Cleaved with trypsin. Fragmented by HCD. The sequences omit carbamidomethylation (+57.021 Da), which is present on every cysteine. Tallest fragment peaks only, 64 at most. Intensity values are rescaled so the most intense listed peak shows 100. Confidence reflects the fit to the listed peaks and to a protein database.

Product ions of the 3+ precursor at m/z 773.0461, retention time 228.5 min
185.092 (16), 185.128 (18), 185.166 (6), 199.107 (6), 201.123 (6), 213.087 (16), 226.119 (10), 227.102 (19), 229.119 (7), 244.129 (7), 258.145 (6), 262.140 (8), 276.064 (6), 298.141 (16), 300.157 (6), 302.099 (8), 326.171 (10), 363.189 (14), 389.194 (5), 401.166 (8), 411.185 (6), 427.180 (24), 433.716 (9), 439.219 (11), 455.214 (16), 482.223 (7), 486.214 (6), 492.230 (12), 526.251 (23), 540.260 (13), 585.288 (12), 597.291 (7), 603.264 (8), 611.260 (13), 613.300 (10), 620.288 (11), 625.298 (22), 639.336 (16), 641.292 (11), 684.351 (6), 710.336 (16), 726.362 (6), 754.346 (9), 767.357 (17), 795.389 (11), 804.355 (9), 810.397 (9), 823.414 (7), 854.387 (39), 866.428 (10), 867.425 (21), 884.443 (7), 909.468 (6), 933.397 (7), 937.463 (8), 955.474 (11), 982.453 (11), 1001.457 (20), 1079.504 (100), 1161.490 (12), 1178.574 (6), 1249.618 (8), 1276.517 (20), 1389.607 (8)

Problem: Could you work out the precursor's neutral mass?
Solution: With 1.00728 as the proton mass, (m/z − 1.00728) × 3 = 2316.116 Da.

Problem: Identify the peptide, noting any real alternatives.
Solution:
- (ac)-AAPEAEVLSSAAVPDLEWYEK [0.99]

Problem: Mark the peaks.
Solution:
| m/z | ion |
|---|---|
| 1079.504 | y8 |
| 427.180 | int. PEAE |
| 526.251 | int. PEAEV |
| 625.298 | y4 |
| 867.425 | y6 |
| 298.141 | int. APE |
| 639.336 | int. PEAEVL |
| 710.336 | b7 |
| 185.092 | b2 |
| 455.214 | int. PDLE |
| 540.260 | y8++ |
| 795.389 | y14-H2O++ |
| 641.292 | int. PDLEW |
| 982.453 | y7 |
| 439.219 | y3 |
| 326.171 | int. PDL |
| 754.346 | y5 |
| 804.355 | int. PDLEWY |
| 1249.618 | y10 |
| 823.414 | b8 |
| 482.223 | b5 |
| 1178.574 | y9 |
| 300.157 | int. AEV |
| 258.145 | y2-H2O |
| 411.185 | b4 |
Probable co-eluting peptide: ALADDVVGSVLDCFSFQETDK, charge 3, m/z 772.70; its peaks: b2 185.128, y2 262.140, y3 363.189, y4 492.230, b6 585.288, y5 620.288, b7 684.351, y6 767.357, y7 854.387, y8 1001.457, y9 1161.490, y10 1276.517, y11 1389.607